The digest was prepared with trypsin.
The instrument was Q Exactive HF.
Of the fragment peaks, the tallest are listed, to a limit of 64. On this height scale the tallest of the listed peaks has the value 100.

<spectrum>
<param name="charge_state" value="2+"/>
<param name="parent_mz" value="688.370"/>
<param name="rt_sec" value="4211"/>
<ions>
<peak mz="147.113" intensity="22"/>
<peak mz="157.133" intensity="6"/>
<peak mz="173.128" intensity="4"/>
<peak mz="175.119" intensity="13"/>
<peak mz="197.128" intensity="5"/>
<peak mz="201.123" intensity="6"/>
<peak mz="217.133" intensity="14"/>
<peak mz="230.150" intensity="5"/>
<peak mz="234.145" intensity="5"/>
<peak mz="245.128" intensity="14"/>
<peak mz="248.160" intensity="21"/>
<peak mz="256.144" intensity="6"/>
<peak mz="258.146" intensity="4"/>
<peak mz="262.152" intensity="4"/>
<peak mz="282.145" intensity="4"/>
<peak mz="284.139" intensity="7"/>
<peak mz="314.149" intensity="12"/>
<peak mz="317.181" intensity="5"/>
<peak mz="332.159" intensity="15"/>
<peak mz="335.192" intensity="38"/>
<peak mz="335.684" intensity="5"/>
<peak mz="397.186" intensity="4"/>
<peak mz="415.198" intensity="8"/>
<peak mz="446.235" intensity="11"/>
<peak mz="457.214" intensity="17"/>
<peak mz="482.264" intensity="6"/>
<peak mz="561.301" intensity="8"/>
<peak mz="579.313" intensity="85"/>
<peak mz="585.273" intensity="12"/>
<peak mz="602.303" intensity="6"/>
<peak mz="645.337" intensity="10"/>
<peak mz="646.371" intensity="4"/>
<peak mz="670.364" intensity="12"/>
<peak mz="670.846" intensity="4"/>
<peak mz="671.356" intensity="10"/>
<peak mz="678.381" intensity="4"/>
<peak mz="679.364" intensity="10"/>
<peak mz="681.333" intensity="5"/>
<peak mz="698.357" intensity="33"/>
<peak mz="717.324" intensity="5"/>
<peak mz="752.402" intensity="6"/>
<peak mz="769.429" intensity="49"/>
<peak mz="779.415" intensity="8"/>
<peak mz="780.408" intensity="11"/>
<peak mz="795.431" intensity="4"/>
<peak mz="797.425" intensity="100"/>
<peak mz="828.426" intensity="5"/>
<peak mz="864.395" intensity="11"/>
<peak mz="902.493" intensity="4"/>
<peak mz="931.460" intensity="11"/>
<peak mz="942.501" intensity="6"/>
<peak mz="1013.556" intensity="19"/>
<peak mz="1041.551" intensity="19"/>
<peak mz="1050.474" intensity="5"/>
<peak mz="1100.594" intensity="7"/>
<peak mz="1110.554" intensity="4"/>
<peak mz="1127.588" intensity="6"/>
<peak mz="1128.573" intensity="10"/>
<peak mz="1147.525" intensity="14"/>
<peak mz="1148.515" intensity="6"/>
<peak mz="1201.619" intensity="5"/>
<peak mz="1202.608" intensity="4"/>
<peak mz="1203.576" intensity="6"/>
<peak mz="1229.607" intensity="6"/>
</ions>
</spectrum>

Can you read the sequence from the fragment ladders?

Precursor: m/z 688.370; charge: 2+; neutral mass: 1374.725 Da.

We read the y series from the C-terminus, starting from water plus a proton (19.018):
y1 147.113: +128.095 = K
y2 248.160: +101.047 = T
y3 335.192: +87.032 = S
y4 482.264: +147.072 = F
y5 579.313: +97.049 = P
y6 678.381: +99.068 = V
Step from the final y ion to the whole peptide (MH+): 697.35 = an unread stretch

We read the b series from the N-terminus, starting from a proton (1.007):
b? 457.214: +456.207 = an unread stretch
b? 585.273: +128.059 = Q
b? 698.357: +113.084 = L/I
b? 797.425: +99.068 = V
b? 1041.551: +244.126 = a gap, perhaps F + P, or L/I + M
b? 1128.573: +87.022 = S
Taking water and the last b ion from MH+ leaves 229.15 = a gap, perhaps K + T

The steps fix [456.207]QLVPFSTK, where a mass stands for residues that they leave open. L = Leu or Ile.

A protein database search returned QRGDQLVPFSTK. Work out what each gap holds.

456.207: QRGD, 456.208 by calculation
Total: 1374.726 Da calculated, 1374.725 Da from the precursor.

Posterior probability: 98%
Peak identities:
y1+: 147.11
y2+: 248.16
y3+: 335.19
y4+: 482.26
y5+: 579.31
y6+: 678.38
b4+: 457.21
b5+: 585.27
b6+: 698.36
b7+: 797.43
b9+: 1041.55
b10+: 1128.57
y2-H2O+: 230.15
y3-H2O+: 317.18
y5-H2O+: 561.30
y8-NH3+: 902.49
b6-NH3+: 681.33
b7-H2O+: 779.42
a6+: 670.36
a7+: 769.43
a9+: 1013.56
parent-H2O++: 679.36
int. VP: 197.13
int. PF-CO: 217.13
int. PF: 245.13
int. PFS-H2O: 314.15
int. PFS: 332.16